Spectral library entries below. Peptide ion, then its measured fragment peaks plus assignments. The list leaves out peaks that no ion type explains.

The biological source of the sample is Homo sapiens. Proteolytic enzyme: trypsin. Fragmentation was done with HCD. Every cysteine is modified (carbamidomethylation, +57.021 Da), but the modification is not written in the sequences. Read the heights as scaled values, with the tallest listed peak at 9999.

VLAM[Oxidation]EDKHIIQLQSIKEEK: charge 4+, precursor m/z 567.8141
129.103 = 2407 y1-H2O
147.113 = 2041 y1
185.165 = 8848 a2
213.160 = 4382 b2
219.080 = 615 AM[Oxidation] internal
242.151 = 665 IQ internal
258.145 = 1161 y2-H2O
276.156 = 2177 y2
387.188 = 1207 y3-H2O
405.197 = 508 y3
533.293 = 1473 y4
543.296 = 2477 y9-NH3²⁺
551.814 = 660 y9²⁺
608.348 = 1491 y10²⁺
647.846 = 1120 b11²⁺
662.349 = 1556 y16³⁺
686.032 = 9999 y17³⁺
723.724 = 3437 y18³⁺
733.414 = 4040 y6
844.443 = 1244 y7-NH3
861.469 = 1564 y7
919.514 = 1284 y15²⁺
974.556 = 1946 y8
1102.606 = 1409 y9
Conf.: 99%

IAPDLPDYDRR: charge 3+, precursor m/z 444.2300
112.086 = 304 imm. R-NH3
136.075 = 382 imm. Y
157.133 = 9999 a2
166.114 = 1758 y2²⁺
175.119 = 3439 y1
185.092 = 1548 PD-CO internal
185.128 = 6020 b2
201.123 = 726 DL-CO internal
211.144 = 275 LP internal
213.087 = 7282 PD internal
229.118 = 361 DL internal
305.158 = 3598 y4²⁺
313.209 = 1732 y2-H2O
314.191 = 268 y2-NH3
326.170 = 3891 PDL internal
331.220 = 7521 y2
382.855 = 1975 y9³⁺
411.198 = 2271 y6²⁺
429.219 = 328 y3-NH3
458.736 = 284 y7-H2O²⁺
467.741 = 8470 y7²⁺
491.177 = 3445 PDYD internal
525.254 = 3129 y8²⁺
538.251 = 2422 PDLPD internal
565.270 = 304 y9-NH3²⁺
573.780 = 7589 y9²⁺
591.302 = 1126 y4-H2O
609.304 = 2187 y4
647.280 = 399 PDYDR internal
707.315 = 393 y5-NH3
803.383 = 596 y6-H2O
804.363 = 822 y6-NH3
821.383 = 498 y6
Conf.: 99%

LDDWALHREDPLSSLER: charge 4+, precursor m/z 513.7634
159.093 = 3181 imm. W
175.120 = 2414 y1
201.125 = 1733 a2
229.120 = 1028 b2
274.122 = 926 DW-CO internal
302.116 = 908 DW internal
304.164 = 1694 y2
344.147 = 619 b3
373.153 = 538 DWA internal
401.181 = 731 RED internal
401.230 = 514 y7²⁺
417.144 = 945 DDW internal
417.249 = 1730 y3
417.866 = 2101 b10³⁺
488.183 = 1149 DDWA internal
504.282 = 3874 y4
538.240 = 1753 HRED internal
573.299 = 550 y5-H2O
591.314 = 9999 y5
617.291 = 1407 b10-H2O²⁺
626.296 = 4411 b10²⁺
646.987 = 969 y16³⁺
661.335 = 981 y11-NH3²⁺
669.846 = 1356 y11²⁺
674.823 = 2403 b11²⁺
704.397 = 449 y6
722.363 = 1726 b12-H2O²⁺
726.388 = 1940 y12²⁺
731.367 = 413 b12²⁺
752.901 = 387 y13-H2O²⁺
753.397 = 390 y13-NH3²⁺
761.909 = 2842 y13²⁺
765.877 = 428 b13-H2O²⁺
783.441 = 956 y7-H2O
801.453 = 5746 y7
Conf.: 99%

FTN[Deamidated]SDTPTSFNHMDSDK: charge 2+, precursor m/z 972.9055
120.082 = 1711 imm. F
129.102 = 465 y1-H2O
147.113 = 787 y1
175.072 = 499 N[Deamidated]S-CO internal
203.067 = 409 N[Deamidated]S internal
221.129 = 2125 a2
231.114 = 551 b2-H2O
249.124 = 1446 b2
262.140 = 676 y2
300.085 = 676 N[Deamidated]SD-H2O internal
304.115 = 543 TN[Deamidated]S internal
318.095 = 1059 N[Deamidated]SD internal
349.173 = 1828 y3
419.143 = 2219 TN[Deamidated]SD internal
433.174 = 494 b4-H2O
464.200 = 1409 y4
548.202 = 735 b5-H2O
566.212 = 780 b5
595.242 = 1623 y5
630.772 = 442 y11-H2O²⁺
639.777 = 2676 y11²⁺
649.247 = 1307 b6-H2O
667.260 = 913 b6
681.298 = 508 y12-H2O²⁺
684.313 = 394 PTSFNH internal
690.301 = 2055 y12²⁺
732.299 = 1854 y6
782.319 = 887 y14-H2O²⁺
791.332 = 2939 y14²⁺
839.844 = 818 y15-H2O²⁺
846.346 = 1783 y7
848.844 = 3642 y15²⁺
890.365 = 874 y16-H2O²⁺
899.371 = 1620 y16²⁺
963.899 = 1853 p-H2O²⁺
993.408 = 1251 y8
1080.450 = 1787 y9
1181.495 = 702 y10
1260.532 = 927 y11-H2O
1278.549 = 9999 y11
1379.595 = 1778 y12
1494.628 = 1171 y13
1696.673 = 991 y15
Conf.: 99%

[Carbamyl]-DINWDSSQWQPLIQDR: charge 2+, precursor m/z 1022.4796
101.071 = 391 imm. Q
159.040 = 267 b1
159.092 = 807 imm. W
175.119 = 2270 y1
183.149 = 294 PL-CO internal
211.144 = 389 PL internal
226.118 = 336 QP internal
228.134 = 1808 IN internal
242.150 = 247 IQ internal
244.129 = 249 a2
272.124 = 1571 b2
273.134 = 529 NW-CO internal
290.146 = 958 y2
301.129 = 878 NW internal
302.113 = 329 WD internal
315.145 = 361 QW internal
386.167 = 2474 b3
389.145 = 305 WDS internal
400.194 = 235 y3-H2O
401.177 = 312 y3-NH3
416.156 = 677 NWD internal
418.204 = 3357 y3
529.240 = 439 INWD internal
531.289 = 1378 y4
544.251 = 303 a4
572.246 = 1293 b4
644.373 = 316 y5
670.247 = 331 b5-NH3
724.398 = 643 y6-NH3
741.425 = 9999 y6
774.307 = 306 b6
851.474 = 408 y7-H2O
852.456 = 781 y7-NH3
869.485 = 1794 y7
1055.563 = 2788 y8
1166.595 = 264 y9-NH3
1175.475 = 328 b9
1183.623 = 743 y9
1270.653 = 994 y10
1357.686 = 1671 y11
1455.694 = 245 y12-NH3
1472.713 = 1755 y12
1658.792 = 383 y13
Conf.: 99%